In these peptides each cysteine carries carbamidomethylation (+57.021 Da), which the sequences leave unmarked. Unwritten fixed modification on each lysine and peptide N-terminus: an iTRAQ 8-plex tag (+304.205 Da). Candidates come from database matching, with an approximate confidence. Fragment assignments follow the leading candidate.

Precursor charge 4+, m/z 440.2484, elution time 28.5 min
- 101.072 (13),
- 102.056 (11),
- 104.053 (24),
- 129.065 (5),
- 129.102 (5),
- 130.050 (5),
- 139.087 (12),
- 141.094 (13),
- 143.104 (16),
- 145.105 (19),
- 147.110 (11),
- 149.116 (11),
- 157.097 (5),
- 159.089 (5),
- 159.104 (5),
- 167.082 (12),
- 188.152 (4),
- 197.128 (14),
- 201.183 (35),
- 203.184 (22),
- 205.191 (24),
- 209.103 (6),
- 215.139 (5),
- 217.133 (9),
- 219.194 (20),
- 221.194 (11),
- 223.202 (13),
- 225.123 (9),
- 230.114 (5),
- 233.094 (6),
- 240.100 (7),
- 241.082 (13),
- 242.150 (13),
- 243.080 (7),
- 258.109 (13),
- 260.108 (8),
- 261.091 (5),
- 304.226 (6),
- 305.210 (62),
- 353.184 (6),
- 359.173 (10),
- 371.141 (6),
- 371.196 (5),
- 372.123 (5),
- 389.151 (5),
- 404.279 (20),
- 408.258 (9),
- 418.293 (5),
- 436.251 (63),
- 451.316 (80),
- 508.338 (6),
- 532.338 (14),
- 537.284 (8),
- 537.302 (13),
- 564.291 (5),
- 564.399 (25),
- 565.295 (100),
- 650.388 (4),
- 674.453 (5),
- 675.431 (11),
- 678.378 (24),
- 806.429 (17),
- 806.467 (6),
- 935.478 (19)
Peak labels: 101.072: immonium Q, 102.056: immonium E, 104.053: immonium M, 230.114: internal-QE-28, 233.094: internal-EM-28, 242.150: internal-LQ, 243.080: internal-EM-18, 258.109: internal-QE, 260.108: internal-MQ, 261.091: internal-EM, 305.210: intact tag, 408.258: a1, 436.251: b1, 451.316: y1, 537.302: a2, 564.399: y2, 565.295: b2, 650.388: a3, 675.431: y3-17, 678.378: b3, 806.429: b4, 806.467: y4-17, 935.478: b5
Peptide: MELQEMQLK [0.50] / MEIQEMQLK [0.50]

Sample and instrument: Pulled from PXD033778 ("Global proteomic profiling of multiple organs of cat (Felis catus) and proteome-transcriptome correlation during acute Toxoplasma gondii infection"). Sample origin: Felis catus. Experimental condition: time: 7 days post-infection. Proteins were cut into peptides with trypsin. The experiment used TripleTOF 5600 as its mass spectrometer.